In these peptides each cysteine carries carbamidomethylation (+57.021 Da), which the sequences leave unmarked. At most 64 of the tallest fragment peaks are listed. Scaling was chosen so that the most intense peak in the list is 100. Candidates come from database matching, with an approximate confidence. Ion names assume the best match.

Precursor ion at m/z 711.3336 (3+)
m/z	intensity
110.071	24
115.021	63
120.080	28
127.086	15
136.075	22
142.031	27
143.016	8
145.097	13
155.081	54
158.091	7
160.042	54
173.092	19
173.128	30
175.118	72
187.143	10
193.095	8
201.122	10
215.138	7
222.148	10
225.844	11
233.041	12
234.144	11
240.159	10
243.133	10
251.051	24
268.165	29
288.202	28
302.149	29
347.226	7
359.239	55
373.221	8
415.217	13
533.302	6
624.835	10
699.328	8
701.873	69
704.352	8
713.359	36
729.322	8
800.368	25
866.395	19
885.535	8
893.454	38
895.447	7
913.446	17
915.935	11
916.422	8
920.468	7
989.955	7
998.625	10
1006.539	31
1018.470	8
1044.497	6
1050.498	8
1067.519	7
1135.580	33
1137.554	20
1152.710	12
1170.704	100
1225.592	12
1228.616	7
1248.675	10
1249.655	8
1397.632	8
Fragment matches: 175.118 is y1 +R, 729.322 is y5, 800.368 is y6 +A, 913.446 is y7 +L, 1050.498 is y8 +H, 1137.554 is y9 +S, 1397.632 is y11 +PY, 699.328 is y11++, 866.395 is y14++ +GYN, 915.935 is y15++ +V, 155.081 is b2 +PG, 302.149 is b3 +F, 158.091 is y1-NH3, 127.086 is a2, 110.071 is imm H, 120.080 is imm F, 136.075 is imm Y
First choice: PGFVGYNPYSHLAYNNYR, 99%
Mods: none
Precursor error: -5.7 ppm
Explained intensity: 29%
Cleavages seen: 10 of 17
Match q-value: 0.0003
Observed mass: 2130.979 Da
Stretches of unproven order: P1-G2, G5-N7, P8-Y9, Y14-Y17

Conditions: Organism of origin: Homo sapiens. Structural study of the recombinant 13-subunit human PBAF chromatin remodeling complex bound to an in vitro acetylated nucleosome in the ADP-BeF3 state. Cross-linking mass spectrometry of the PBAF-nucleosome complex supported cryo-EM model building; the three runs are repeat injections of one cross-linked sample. Recorded for this sample: strain: Expi293F; material: purified recombinant PBAF complex bound to acetylated nucleosome; treatment: DSS cross-linking with ADP-BeF3. The enzyme used for digestion was trypsin. Instrument: Q Exactive; fragmentation: HCD.